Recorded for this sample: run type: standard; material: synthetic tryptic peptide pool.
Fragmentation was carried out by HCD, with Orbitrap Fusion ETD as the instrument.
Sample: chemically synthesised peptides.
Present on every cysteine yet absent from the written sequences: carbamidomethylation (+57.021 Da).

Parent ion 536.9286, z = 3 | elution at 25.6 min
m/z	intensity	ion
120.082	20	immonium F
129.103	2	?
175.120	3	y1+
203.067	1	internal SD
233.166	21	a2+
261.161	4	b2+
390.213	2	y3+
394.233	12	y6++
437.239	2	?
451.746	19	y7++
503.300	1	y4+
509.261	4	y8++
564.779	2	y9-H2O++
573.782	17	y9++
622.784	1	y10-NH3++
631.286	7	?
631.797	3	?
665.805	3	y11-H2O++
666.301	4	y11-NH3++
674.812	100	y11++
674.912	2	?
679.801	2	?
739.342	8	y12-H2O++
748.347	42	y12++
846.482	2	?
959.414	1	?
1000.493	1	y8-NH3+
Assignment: LFSDEDDRQINTR
Estimated probability: 99%
Other candidates: none
Calculated mass: 1607.7540 Da; Explained intensity: 93%; Bond coverage: 9 of 12